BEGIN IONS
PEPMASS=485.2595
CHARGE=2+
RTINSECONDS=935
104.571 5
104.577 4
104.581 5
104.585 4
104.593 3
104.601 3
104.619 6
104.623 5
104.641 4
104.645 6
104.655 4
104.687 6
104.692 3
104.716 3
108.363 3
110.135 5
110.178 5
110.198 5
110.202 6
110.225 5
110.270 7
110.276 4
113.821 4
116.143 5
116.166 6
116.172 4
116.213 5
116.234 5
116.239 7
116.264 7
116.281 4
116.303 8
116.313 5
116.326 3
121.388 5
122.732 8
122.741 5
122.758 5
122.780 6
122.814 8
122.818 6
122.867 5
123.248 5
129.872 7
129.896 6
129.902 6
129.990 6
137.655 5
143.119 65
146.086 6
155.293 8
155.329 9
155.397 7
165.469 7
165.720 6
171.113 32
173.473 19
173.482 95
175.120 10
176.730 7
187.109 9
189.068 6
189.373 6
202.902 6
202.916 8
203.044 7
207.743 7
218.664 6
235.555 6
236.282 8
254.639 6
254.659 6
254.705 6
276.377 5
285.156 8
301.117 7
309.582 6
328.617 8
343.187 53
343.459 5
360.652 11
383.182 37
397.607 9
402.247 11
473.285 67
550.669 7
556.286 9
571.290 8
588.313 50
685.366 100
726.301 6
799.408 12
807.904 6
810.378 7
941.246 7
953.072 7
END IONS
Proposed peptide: AVNPN[Deamidated]AQVR 99%
Modifications: deamidation on N5
Elemental formula: C40H68N14O14
Precursor mass error: +0.5 ppm
Intensity explained: 39%
Bond coverage: 6 of 8
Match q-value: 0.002
From protein: Membrane protein, Bmp family (DVU_1067, Q72D62)
Residues: 202-210
Precursor neutral mass: 968.504 Da
Stretches of unproven order: A1-V2, Q7-V8
Interpreted peaks:
- y_1+ +R, 175.120
- y_3+ +QV, 402.247
- y_4+ +A, 473.285
- y_5+ +N[Deamidated], 588.313
- y_6+ +P, 685.366
- y_6++, 343.187
- y_7+ +N, 799.408
- b_2+ +AV, 171.113
- b_3+ +N, 285.156
- y_5-NH3+, 571.290
- a_2+, 143.119

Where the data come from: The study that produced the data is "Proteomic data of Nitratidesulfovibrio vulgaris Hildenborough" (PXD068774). The sample under study is from Nitratidesulfovibrio vulgaris str. Hildenborough. The sample: strain: Hildenborough DSM 644; material: whole cell pellet; treatment: no sulfamethoxazole; dose: 0 µM; medium: hydrogen, acetate, sulfate; time: day 31, late stationary phase; extract: tryptic digest of crude extract. Digestion was done with trypsin. Fragmentation: HCD; instrument: Orbitrap Fusion.